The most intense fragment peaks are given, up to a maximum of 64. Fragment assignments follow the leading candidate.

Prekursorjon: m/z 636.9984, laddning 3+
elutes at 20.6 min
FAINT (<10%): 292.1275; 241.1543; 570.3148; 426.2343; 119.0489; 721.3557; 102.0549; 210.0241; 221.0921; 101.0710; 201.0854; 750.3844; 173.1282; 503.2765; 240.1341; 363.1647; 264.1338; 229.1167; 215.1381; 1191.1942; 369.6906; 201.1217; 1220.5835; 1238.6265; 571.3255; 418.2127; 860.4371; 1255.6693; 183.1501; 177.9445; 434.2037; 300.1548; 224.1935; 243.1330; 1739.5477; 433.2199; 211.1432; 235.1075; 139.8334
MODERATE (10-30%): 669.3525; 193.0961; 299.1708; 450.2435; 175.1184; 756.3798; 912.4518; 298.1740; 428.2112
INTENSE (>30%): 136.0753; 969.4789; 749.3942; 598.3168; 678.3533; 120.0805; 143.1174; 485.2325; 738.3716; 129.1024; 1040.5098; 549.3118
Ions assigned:
175.1184  y1 +R
450.2435  y3 +FQ
549.3118  y4 +V
678.3533  y5 +E
749.3942  y6 +A
912.4518  y7 +Y
969.4789  y8 +G
1040.5098  y9 +A
299.1708  b2 +(cam)-IQ
428.2112  b3 +E
485.2325  b4 +G
598.3168  b5 +I
669.3525  b6 +A
756.3798  b7 +S
433.2199  y3-NH3
738.3716  b7-H2O
143.1174  a1
173.1282  int SL-CO
193.0961  int GY-CO
201.0854  int AE
201.1217  int SL
221.0921  int GY
229.1167  int EV
235.1075  int YA
292.1275  int AGY
300.1548  int EGI
363.1647  int AGYA
101.0710  immonium Q
102.0549  immonium E
120.0805  immonium F
136.0753  immonium Y
Possible sequences:
1. (cam)-IQEGIASLAGYAEVFQR (confidence 75%)
Measured neutral mass: 1907.973 Da

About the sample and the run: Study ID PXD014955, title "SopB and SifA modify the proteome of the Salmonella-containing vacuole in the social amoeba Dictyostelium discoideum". The study covers Dictyostelium discoideum and Salmonella enterica subsp. enterica serovar Typhimurium str. 14028S. Sample conditions: fraction: gel slice 5. Protease used: trypsin. For these measurements the instrument was Q Exactive and fragmentation was done by HCD.